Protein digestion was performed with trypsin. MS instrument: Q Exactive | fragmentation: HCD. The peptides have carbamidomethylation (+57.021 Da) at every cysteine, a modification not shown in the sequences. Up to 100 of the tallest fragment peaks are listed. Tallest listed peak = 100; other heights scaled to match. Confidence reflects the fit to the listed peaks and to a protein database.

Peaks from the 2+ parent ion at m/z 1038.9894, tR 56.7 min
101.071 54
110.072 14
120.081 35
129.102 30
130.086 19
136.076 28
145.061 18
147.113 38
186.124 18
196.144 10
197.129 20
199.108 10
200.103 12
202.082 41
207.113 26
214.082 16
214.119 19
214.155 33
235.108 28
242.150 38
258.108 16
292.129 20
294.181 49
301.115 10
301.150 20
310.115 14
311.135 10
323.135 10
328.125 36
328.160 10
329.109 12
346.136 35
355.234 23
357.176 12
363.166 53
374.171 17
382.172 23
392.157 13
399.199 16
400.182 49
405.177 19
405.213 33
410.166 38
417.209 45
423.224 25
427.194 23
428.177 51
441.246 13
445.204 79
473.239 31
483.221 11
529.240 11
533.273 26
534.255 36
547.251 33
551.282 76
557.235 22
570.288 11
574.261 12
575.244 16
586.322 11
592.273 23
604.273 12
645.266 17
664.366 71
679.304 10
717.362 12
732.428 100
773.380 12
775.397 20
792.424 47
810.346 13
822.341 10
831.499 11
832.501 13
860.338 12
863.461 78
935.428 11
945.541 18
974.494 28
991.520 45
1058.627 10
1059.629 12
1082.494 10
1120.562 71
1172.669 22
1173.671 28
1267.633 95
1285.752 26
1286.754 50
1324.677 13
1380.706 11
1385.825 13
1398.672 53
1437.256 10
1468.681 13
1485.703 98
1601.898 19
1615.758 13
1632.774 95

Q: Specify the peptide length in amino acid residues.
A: A total of 18 residues.

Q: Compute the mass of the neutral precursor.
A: 2075.964 Da. Working: subtract the proton mass 1.00728 from the m/z, then multiply by 2.

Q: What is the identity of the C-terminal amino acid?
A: Lysine [K].

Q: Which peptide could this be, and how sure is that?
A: GSSNVFSMFEQAQIQEFK - 99%

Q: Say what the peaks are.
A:
101.071  imm Q
120.081  imm F
129.102  y1-18
130.086  y1-17
145.061  b2
147.113  y1
186.124  int NV-28
200.103  int QA
202.082  int SN
207.113  int FS-28
214.082  b3-18
214.119  int NV
214.155  int QI-28
235.108  int FS
242.150  int QI
258.108  int EQ
294.181  y2
301.150  int SNV
328.125  b4-18
328.160  int QAQ
329.109  b4-17
346.136  b4
405.177  int FEQ
405.213  y3-18
417.209  a5
423.224  y3
427.194  b5-18
428.177  b5-17
441.246  int QAQI
445.204  b5
533.273  y4-18
534.255  y4-17
551.282  y4
574.261  b6-18
575.244  b6-17
592.273  b6
664.366  y5
679.304  b7
775.397  y6-17
792.424  y6
810.346  b8
863.461  y7
974.494  y8-17
991.520  y8
1120.562  y9
1267.633  y10
1398.672  y11
1468.681  y12-17
1485.703  y12
1615.758  y13-17
1632.774  y13